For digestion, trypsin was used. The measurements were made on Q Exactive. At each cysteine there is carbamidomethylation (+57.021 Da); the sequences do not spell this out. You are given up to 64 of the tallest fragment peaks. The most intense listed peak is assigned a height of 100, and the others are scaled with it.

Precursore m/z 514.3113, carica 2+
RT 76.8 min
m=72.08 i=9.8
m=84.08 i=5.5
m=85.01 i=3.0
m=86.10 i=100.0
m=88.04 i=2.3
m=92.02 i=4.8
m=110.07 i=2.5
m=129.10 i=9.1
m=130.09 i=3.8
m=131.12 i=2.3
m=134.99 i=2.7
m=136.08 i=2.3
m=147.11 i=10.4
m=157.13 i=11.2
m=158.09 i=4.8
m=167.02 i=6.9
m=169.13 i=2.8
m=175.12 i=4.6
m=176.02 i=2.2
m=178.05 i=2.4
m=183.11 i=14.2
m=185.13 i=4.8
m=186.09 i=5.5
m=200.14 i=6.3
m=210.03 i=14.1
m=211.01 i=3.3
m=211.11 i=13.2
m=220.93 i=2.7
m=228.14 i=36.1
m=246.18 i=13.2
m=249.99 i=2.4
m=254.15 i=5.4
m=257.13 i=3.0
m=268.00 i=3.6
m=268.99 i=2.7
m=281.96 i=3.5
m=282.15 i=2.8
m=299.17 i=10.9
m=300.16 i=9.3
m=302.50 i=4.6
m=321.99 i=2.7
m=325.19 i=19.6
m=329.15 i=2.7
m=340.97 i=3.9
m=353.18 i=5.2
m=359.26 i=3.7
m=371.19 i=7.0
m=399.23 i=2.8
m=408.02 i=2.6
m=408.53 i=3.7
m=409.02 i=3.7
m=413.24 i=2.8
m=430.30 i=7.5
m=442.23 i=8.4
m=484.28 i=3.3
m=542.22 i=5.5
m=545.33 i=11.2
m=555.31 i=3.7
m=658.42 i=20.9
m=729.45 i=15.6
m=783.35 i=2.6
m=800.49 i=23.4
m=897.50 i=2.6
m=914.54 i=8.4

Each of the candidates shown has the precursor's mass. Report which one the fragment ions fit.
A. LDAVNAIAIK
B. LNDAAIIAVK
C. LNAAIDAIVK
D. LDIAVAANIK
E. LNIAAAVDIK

Choice C (LNAAIDAIVK).

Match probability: 99%
Assigned peaks: imm. V 72.08; imm. K-NH3 84.08; imm. L/I 86.10; imm. D 88.04; y1-H2O 129.10; y1-NH3 130.09; y1 147.11; int(AI-CO) 157.13; int(NA-CO) 158.09; int(AI) 185.13; int(NA) 186.09; a2 200.14; b2-NH3 211.11; b2 228.14; y2 246.18; int(NAA) 257.13; b3-NH3 282.15; b3 299.17; int(AID) 300.16; b4-NH3 353.18; y3 359.26; int(AAID) 371.19; int(DAIV) 399.23; int(IDAI) 413.24; y4 430.30; y5 545.33; y6 658.42; y7 729.45; y8 800.49; y9-NH3 897.50; y9 914.54